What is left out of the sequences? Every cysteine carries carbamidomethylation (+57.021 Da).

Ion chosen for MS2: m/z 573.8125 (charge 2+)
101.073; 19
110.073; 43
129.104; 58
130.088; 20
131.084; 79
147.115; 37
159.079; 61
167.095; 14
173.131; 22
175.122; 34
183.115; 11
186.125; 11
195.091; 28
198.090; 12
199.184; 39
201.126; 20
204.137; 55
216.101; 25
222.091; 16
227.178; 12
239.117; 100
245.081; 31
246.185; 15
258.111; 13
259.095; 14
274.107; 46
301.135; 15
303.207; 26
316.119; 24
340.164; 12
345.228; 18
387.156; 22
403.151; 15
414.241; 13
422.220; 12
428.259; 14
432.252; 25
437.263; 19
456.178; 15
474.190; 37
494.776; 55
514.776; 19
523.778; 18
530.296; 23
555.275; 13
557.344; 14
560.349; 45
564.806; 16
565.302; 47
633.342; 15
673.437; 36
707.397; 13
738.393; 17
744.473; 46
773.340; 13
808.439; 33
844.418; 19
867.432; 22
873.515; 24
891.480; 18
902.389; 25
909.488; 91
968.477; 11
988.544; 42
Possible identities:
  SADEAIKEVGK	99%
Modifications: none; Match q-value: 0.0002; Protein: ATP-dependent helicase/nuclease subunit A (addA, A0A7Z8G4J8); Taxon: Carnobacterium divergens; Precursor neutral mass: 1145.610 Da
Fragment assignments:
y(1)-H2O 129.104
y(1)-NH3 130.088
a(2) 131.084
y(1) 147.115
b(2) 159.079
y(2)-H2O 186.125
y(2) 204.137
int DE 245.081
b(3) 274.107
y(3) 303.207
int ADE 316.119
int ADEA 387.156
b(4) 403.151
y(4)-H2O 414.241
y(8)-H2O^2+ 428.259
y(4) 432.252
y(8)^2+ 437.263
b(5)-H2O 456.178
b(5) 474.190
y(9)^2+ 494.776
y(10)^2+ 530.296
y(5) 560.349
prec-H2O^2+ 564.806
prec-NH3^2+ 565.302
y(6) 673.437
y(7) 744.473
b(8) 844.418
y(8) 873.515
y(9) 988.544

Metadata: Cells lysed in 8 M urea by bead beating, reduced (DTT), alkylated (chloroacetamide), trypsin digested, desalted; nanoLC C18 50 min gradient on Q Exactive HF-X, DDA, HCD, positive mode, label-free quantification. Experimental condition: material: bacterial cells; medium: meat simulation medium; time: exponential growth phase. The sample was digested using trypsin. The mass spectrometer used was Q Exactive HF-X, with HCD as the fragmentation method.